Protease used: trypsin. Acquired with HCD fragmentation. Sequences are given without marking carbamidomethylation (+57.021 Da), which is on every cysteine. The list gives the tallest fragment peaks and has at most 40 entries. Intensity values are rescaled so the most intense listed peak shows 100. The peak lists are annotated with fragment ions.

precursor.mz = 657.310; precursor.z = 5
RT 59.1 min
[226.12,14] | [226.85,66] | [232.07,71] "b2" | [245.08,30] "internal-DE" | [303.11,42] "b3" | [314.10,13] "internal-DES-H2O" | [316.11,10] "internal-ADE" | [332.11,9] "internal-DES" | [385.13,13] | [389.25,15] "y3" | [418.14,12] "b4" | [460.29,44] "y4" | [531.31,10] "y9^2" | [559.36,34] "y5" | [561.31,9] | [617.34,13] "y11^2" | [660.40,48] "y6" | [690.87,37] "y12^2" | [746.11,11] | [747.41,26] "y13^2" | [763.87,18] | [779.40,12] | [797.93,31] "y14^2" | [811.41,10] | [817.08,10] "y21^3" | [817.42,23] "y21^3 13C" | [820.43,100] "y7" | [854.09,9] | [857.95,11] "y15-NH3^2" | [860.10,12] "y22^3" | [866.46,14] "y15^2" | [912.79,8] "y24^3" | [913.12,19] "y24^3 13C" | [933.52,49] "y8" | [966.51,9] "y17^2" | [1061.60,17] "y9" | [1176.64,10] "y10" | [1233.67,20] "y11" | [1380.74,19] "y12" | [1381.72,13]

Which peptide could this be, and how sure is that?
CAADESAENCDKSLHTLFGDKLCTVATLR (99%)

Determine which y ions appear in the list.
y3, y4, y5, y6, y7, y8, y9, y10, y11, y12, y13, y14, y15, y17, y21, y22 and y24.

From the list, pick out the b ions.
b2, b3 and b4.

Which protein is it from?
Albumin (ALB, P35747), residues 77 to 105.